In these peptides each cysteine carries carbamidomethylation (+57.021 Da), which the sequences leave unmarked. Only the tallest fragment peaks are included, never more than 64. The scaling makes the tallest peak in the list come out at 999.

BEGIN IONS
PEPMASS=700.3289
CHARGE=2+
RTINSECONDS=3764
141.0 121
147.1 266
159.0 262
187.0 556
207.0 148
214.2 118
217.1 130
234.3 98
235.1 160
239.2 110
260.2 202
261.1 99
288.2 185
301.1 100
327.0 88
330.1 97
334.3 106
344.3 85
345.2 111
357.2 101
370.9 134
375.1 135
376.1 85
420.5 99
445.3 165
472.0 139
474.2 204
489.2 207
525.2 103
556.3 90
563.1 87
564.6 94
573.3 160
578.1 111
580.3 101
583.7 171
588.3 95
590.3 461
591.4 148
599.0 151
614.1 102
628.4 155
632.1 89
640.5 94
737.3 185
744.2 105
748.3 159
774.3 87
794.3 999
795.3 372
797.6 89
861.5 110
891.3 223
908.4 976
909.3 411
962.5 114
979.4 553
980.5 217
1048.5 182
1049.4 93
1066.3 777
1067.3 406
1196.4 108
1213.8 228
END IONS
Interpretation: GEFSANGFTNDLK
Conf.: 0.99
Not ruled out: nothing close
Mods: none
Monoisotopic mass: 1398.6416 Da
Precursor mass error: +1.2 ppm
Share of listed intensity explained: 61%
Cleavages seen: 11 of 12
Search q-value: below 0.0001
Source protein: Peptidyl-prolyl cis-trans isomerase (HMPREF0389_00359, D6GS03)
Species: Filifactor alocis
Precursor neutral mass: 1398.643 Da
Residues the ladder does not order: G1-E2
Fragment ions: y1 at 147.1, a2 at 159.0, b2 at 187.0, y2 at 260.2, y3-H2O at 357.2, y3 at 375.1, b5-H2O at 474.2, y4 at 489.2, y5-NH3 at 573.3, y5 at 590.3, y5 iso1 at 591.4, y6 at 737.3, y7 at 794.3, y7 iso1 at 795.3, y8-NH3 at 891.3, y8 at 908.4, y8 iso1 at 909.3, y9 at 979.4, y9 iso1 at 980.5, y10 at 1066.3, y10 iso1 at 1067.3

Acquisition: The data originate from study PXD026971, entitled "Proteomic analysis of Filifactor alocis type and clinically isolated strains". Sample organism: Filifactor alocis. Conditions of this sample: material: cells; medium: fastidious anaerobe agar; time: 3 days; extract: tryptic digest (PreOmics iST). Cleaved with trypsin. Measured on Orbitrap Fusion (HCD). Fragment masses are of low resolution, good to about 0.5 m/z.